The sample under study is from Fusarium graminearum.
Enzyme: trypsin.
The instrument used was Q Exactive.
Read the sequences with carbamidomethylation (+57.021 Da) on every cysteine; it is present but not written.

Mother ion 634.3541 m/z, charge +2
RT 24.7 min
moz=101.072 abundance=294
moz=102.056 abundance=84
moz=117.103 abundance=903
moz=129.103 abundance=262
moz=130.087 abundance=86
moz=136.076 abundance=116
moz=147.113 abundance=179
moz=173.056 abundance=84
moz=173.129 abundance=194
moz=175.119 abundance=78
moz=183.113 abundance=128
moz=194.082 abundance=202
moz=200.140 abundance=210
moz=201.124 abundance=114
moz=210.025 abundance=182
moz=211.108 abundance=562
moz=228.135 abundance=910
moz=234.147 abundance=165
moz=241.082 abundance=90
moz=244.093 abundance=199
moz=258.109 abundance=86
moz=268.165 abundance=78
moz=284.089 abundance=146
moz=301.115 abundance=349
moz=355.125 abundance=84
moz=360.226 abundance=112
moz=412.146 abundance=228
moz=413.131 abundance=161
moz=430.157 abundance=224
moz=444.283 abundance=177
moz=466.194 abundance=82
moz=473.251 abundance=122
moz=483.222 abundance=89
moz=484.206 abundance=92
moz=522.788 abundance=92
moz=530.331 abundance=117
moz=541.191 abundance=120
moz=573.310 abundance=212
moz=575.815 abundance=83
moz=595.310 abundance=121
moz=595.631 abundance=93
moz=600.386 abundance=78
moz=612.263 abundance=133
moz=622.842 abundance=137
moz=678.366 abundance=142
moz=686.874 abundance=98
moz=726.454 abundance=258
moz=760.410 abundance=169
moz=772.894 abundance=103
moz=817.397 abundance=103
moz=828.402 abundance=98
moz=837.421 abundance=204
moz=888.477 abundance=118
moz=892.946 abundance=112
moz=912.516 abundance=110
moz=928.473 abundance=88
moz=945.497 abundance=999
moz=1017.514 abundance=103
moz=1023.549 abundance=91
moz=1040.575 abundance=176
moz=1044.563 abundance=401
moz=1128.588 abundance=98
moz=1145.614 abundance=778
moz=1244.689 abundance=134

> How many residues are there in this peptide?
Peptide length = 13 residues.

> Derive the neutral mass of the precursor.
Mass (neutral) 1266.694 Da, computed as (m/z − 1.00728) × 2.

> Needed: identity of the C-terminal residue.
K (lysine).

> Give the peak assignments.
147.113 [y1]; 360.226 [y4]; 530.331 [y6]; 726.454 [y8]; 912.516 [y10]; 1040.575 [y11]; 228.135 [b2]; 129.103 [y1-H2O]; 130.087 [y1-NH3]; 201.124 [y2-NH3]; 1023.549 [y11-NH3]; 575.815 [y12-H2O 2+]; 211.108 [b2-NH3]; 200.140 [a2]; 268.165 [int(APV)]; 101.072 [Imm-Q]

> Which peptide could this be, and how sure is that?
VQQDAPVAVAAAK
Estimated confidence: very high, 99%
Another precursor seems to contribute: VQEGDQVTVGQCRPLSK (3+), giving 234.147 [y2]; 444.283 [y4]; 600.386 [y5]; 760.410 [y6]; 888.477 [y7]; 945.497 [y8]; 1044.563 [y9]; 1145.614 [y10]; 1244.689 [y11]